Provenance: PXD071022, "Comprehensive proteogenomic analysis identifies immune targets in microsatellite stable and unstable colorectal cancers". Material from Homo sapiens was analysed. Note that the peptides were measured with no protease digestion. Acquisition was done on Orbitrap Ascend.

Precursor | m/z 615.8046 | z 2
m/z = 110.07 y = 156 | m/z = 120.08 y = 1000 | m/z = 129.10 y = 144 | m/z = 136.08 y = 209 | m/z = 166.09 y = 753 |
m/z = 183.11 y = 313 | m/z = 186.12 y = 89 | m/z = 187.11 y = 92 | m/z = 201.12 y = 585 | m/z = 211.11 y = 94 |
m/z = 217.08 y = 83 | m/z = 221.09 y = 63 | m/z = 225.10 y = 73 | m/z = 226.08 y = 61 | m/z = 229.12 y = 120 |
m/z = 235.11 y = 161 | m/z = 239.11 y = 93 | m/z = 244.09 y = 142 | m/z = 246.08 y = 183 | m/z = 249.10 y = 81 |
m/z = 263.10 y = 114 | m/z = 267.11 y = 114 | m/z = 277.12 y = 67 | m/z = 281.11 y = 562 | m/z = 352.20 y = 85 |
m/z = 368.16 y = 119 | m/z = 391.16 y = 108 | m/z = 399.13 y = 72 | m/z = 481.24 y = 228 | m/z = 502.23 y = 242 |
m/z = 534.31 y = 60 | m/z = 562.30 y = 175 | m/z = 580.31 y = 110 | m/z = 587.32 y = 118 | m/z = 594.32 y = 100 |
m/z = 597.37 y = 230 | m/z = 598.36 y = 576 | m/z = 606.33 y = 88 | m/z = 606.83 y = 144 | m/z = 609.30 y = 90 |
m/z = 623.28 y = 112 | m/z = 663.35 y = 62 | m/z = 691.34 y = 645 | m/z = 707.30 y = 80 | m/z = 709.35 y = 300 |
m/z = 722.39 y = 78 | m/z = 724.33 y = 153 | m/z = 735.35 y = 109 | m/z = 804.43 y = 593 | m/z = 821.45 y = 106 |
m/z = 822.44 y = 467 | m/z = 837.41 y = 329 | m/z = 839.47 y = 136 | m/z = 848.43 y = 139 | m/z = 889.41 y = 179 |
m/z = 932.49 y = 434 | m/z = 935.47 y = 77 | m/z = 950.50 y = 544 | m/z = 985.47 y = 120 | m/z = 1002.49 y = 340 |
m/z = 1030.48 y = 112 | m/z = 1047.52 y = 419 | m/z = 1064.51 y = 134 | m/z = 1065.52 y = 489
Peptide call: EVITHELQDF, probability 99%
Modifications: none
Chemical formula: C55H83N13O19
Error: +1.5 ppm
Matched intensity: 65%
Bond coverage: 7 of 9
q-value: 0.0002
Residues the ladder does not order: E1-V2, T4-H5
Annotated peaks: imm. H 110.07 | imm. F 120.08 | y1 166.09 | a2 201.12 | b2-H2O 211.11 | b2 229.12 | TH internal 239.11 | QD internal 244.09 | HE-H2O internal 249.10 | y2-H2O 263.10 | HE internal 267.11 | y2 281.11 | ITH internal 352.20 | THE internal 368.16 | y3-H2O 391.16 | ITHE internal 481.24 | b5-H2O 562.30 | b5 580.31 | b6-H2O 691.34 | b6 709.35 | b7-H2O 804.43 | b7 822.44 | y7 889.41 | b8-H2O 932.49 | b8 950.50 | y8-NH3 985.47 | y8 1002.49 | b9-H2O 1047.52 | b9 1065.52